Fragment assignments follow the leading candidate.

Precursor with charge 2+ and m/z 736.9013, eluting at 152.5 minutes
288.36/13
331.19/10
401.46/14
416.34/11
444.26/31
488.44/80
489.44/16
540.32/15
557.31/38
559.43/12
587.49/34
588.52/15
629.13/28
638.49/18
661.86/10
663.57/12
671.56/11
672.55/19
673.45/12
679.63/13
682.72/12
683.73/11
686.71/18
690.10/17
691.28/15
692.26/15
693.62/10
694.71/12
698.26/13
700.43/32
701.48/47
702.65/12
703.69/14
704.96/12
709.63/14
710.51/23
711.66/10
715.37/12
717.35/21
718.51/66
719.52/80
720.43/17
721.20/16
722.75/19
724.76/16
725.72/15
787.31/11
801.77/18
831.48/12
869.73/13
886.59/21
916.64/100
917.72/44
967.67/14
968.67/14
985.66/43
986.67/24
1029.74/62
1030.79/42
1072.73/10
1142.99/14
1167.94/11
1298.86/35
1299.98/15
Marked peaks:
  288.36 y2 +IR
  401.46 y3 +L
  488.44 y4 +S
  587.49 y5 +V
  686.71 y6 +V
  801.77 y7 +D
  916.64 y8 +D
  1029.74 y9 +I
  629.13 y11(2+) +NL
  693.62 y12(2+) +E
  331.19 b3 +SEN
  444.26 b4 +L
  557.31 b5 +I
  672.55 b6 +D
  886.59 b8 +DV
  985.66 b9 +V
  1072.73 b10 +S
  1298.86 b12 +LI
  540.32 b5-NH3
  967.67 b9-H2O
  968.67 b9-NH3
  416.34 a4
  489.44 y4 iso1
  588.52 y5 iso1
  917.72 y8 iso1
  986.67 b9 iso1
  1030.79 y9 iso1
  1299.98 b12 iso1
Shortlist:
- SENLIDDVVSLIR (prob. 99%)
Mods: none
Elemental formula: C63H109N17O23
Theoretical neutral mass: 1471.7882 Da
Precursor error: -0.1 ppm
Bonds covered: 12 of 12
Protein match: Complement component C9 (C9, P02748)
Location: 418-430
Species: Homo sapiens
Termini: one end was not made by the enzyme

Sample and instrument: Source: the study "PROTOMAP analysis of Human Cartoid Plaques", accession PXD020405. The sample was sourced from Homo sapiens. The study compares the proteome of ruptured (ulcerated) regions of human carotid atherosclerotic plaques with stable plaque tissue from the same specimens, using the PROTOMAP approach. Conditions of this sample: material: carotid atherosclerotic plaque tissue; clinical group: carotid atherosclerosis; method: SDS-PAGE in-gel tryptic digest, label-free LC-MS/MS; fraction: gel band 8. Digested with trypsin. Fragmented using CID. MS2 resolution: low (0.5 m/z tolerance).